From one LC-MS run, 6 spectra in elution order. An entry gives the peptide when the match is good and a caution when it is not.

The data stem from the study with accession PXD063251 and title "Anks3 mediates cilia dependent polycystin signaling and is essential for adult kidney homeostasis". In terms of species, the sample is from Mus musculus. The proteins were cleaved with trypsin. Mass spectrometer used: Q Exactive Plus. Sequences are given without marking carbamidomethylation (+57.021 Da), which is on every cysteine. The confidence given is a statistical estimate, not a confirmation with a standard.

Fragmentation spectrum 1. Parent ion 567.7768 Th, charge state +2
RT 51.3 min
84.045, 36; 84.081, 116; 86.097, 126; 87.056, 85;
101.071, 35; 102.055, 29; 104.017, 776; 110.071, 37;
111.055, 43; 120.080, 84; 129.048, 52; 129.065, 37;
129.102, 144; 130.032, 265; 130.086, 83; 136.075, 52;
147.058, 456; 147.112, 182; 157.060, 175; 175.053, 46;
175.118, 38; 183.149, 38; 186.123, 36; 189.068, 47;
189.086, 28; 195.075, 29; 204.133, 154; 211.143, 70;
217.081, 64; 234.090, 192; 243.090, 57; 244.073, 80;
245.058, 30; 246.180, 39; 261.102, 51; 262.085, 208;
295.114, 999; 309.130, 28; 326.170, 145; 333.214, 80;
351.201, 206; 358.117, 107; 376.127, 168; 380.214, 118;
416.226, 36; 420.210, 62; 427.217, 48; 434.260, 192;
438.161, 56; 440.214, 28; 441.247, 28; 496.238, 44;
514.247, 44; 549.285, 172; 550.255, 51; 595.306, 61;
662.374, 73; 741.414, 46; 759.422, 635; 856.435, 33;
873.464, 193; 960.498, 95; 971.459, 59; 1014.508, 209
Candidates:
1. TCNELQELK | 30%
2. something else | 70%
Measured neutral mass: 1133.539 Da
Fragment matches: 147.112 [y1+] | 759.422 [y6+] | 380.214 [y6++] | 873.464 [y7+] | 262.085 [b2+] | 376.127 [b3+] | 129.102 [y1-H2O+] | 130.086 [y1-NH3+] | 741.414 [y6-H2O+] | 856.435 [y7-NH3+] | 244.073 [b2-H2O+] | 358.117 [b3-H2O+] | 234.090 [a2+] | 84.045 [Imm-E-H2O] | 84.081 [Imm-K-NH3] | 86.097 [Imm-L/I] | 87.056 [Imm-N] | 101.071 [Imm-Q] | 102.055 [Imm-E]

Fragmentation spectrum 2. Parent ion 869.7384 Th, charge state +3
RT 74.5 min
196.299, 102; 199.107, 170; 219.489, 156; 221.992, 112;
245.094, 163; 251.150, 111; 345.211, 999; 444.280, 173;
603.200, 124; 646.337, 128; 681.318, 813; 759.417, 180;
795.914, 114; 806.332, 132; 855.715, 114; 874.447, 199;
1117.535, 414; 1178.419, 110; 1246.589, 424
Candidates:
1. SKLESGLTN[+0.9840]GEEPM[+15.9949]DQDLSDVPTK | 90%
Mods: deamidation on N9 and oxidation on M14
Taxon: Mus musculus
Measured neutral mass: 2606.193 Da
Residues the ladder does not order: S1-E11, P13-Q16, S19-D20, P22-K24
Fragment matches: 345.211 [y3+] | 444.280 [y4+] | 646.337 [y6+] | 759.417 [y7+] | 874.447 [y8+] | 681.318 [y12++] | 1117.535 [b11+] | 1246.589 [b12+] | 199.107 [b2-NH3+] | 245.094 [internal PM[+15.9949]]

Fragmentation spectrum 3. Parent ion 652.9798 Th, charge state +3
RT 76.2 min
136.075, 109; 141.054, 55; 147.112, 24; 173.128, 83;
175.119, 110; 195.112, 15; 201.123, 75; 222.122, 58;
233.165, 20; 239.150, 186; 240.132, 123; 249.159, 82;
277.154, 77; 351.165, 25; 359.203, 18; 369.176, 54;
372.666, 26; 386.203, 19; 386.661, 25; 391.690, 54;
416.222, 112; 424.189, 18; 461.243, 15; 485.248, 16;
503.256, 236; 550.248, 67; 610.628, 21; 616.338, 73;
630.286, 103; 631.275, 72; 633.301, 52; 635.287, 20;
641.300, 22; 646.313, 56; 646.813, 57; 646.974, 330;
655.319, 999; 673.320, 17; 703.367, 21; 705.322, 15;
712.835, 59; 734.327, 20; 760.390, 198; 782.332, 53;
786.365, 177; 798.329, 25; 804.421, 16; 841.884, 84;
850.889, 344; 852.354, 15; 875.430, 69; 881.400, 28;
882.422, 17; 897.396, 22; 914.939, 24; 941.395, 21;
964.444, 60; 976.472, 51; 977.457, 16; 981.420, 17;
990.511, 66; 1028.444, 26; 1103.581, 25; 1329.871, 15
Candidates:
1. QKEFDPTITDGSLSGPSR plus a sodium ion in place of a proton (+21.982 Da), site not determined | 90%
Taxon: Mus musculus
Measured neutral mass: 1955.918 Da
Fragment matches: 175.119 [y1+] | 359.203 [y3+] | 416.222 [y4+] | 503.256 [y5+] | 616.338 [y6+] | 703.367 [y7+] | 760.390 [y8+] | 897.396 [y9+] | 655.319 [y13++] | 712.835 [y14++] | 786.365 [y15++] | 850.889 [y16++] | 914.939 [y17++] | 386.203 [b3+] | 485.248 [y5-H2O+] | 981.420 [y10-NH3+] | 646.313 [y13-H2O++] | 646.813 [y13-NH3++] | 841.884 [y16-H2O++] | 239.150 [b2-H2O+] | 240.132 [b2-NH3+] | 369.176 [b3-NH3+] | 630.286 [b5-H2O+] | 631.275 [b5-NH3+] | 646.974 [precursor-H2O+++] | 173.128 [internal SL-CO] | 201.123 [internal SL] | 550.248 [internal PTITD[+21.9819]]

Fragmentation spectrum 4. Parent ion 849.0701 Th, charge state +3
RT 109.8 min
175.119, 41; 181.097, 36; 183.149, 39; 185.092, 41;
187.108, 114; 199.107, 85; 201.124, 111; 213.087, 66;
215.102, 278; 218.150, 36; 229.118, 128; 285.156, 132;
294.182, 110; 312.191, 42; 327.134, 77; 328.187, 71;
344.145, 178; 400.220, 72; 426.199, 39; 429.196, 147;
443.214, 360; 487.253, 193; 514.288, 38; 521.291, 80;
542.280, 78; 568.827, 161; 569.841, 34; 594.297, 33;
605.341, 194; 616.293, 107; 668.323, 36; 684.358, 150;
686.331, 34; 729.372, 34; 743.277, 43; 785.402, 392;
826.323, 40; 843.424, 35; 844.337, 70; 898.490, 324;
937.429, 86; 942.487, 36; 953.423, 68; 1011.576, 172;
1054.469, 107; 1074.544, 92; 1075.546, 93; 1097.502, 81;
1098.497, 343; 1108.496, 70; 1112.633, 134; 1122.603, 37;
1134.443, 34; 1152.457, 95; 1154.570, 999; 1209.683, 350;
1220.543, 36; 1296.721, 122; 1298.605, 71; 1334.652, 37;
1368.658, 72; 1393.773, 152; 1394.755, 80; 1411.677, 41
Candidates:
1. IPS[+79.9663]KDEDADTPSPTLLTYSSSLK | 65%
2. IPSKDEDADT[+79.9663]PSPTLLTYSSSLK | 5%
3. something else | 30%
The peaks do not settle the modification site.
Measured neutral mass: 2544.188 Da
Fragment matches, taking the likeliest candidate: 521.291 [y5+] | 684.358 [y6+] | 785.402 [y7+] | 898.490 [y8+] | 1011.576 [y9+] | 1112.633 [y10+] | 1209.683 [y11+] | 605.341 [y11++] | 1296.721 [y12+] | 1393.773 [y13+] | 1152.457 [b10+] | 1075.546 [y20-H2O++] | 953.423 [b9-H3PO4+] | 1054.469 [b10-H3PO4+] | 1134.443 [b10-H2O+] | 183.149 [a2+] | 294.182 [internal PTL-H2O] | 312.191 [internal PTL]

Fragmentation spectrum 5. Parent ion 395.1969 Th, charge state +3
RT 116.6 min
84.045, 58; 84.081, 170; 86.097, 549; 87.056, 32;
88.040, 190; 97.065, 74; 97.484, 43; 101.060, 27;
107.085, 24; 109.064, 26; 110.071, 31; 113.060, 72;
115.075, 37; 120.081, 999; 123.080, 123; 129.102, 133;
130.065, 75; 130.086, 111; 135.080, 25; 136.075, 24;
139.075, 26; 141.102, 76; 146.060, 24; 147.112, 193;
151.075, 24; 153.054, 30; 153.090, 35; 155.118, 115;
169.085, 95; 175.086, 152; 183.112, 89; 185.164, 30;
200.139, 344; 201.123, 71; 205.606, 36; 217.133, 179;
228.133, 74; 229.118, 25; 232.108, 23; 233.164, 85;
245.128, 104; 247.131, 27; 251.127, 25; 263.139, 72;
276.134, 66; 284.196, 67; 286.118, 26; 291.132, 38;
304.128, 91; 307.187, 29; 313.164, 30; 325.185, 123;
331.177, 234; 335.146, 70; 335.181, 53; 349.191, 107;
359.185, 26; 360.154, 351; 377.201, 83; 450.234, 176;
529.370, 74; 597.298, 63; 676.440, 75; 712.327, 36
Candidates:
1. NLPFDFTW[+15.9949]K | 75%
2. something else | 25%
Measured neutral mass: 1182.569 Da
Fragment matches: 147.112 [y1+] | 450.234 [y3+] | 597.298 [y4+] | 712.327 [y5+] | 228.133 [b2+] | 325.185 [b3+] | 129.102 [y1-H2O+] | 130.086 [y1-NH3+] | 331.177 [y2-H2O+] | 87.056 [a1+] | 200.139 [a2+] | 217.133 [internal PF-CO] | 245.128 [internal PF] | 276.134 [internal TW[+15.9949]-CO] | 286.118 [internal TW[+15.9949]-H2O] | 304.128 [internal TW[+15.9949]] | 360.154 [internal PFD] | 84.081 [Imm-K-NH3] | 86.097 [Imm-L/I] | 88.040 [Imm-D] | 120.081 [Imm-F]

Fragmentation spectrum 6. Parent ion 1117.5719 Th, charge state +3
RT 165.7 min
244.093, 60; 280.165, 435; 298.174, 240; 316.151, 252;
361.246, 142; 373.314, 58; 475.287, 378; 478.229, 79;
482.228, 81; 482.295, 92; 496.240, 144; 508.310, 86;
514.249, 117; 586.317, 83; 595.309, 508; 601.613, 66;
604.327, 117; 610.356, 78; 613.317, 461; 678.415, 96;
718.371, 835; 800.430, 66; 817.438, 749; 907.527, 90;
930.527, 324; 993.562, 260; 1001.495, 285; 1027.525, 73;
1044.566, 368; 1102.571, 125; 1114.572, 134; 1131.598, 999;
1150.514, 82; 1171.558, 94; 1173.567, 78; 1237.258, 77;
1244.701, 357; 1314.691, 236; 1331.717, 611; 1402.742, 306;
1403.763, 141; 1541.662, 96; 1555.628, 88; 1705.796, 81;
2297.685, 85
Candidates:
1. SEVPSLPLGLTGAFEDTSFASLSNLVNENTLK | 90%
Mods: none
Taxon: Mus musculus
Measured neutral mass: 3349.694 Da
Termini: one end was not made by the enzyme
Residues the ladder does not order: S1-V3, P4-L6, P7-L10, T11-F19, T30-K32
Fragment matches: 361.246 [y3+] | 475.287 [y4+] | 604.327 [y5+] | 718.371 [y6+] | 817.438 [y7+] | 930.527 [y8+] | 1044.566 [y9+] | 1131.598 [y10+] | 1244.701 [y11+] | 1331.717 [y12+] | 1402.742 [y13+] | 316.151 [b3+] | 613.317 [b6+] | 993.562 [b10+] | 586.317 [y5-H2O+] | 1027.525 [y9-NH3+] | 1114.572 [y10-NH3+] | 1314.691 [y12-NH3+] | 482.228 [b5-H2O+] | 595.309 [b6-H2O+] | 244.093 [internal NE] | 280.165 [internal PSL-H2O] | 298.174 [internal PSL] | 482.295 [internal PLGLT] | 508.310 [internal PSLPL]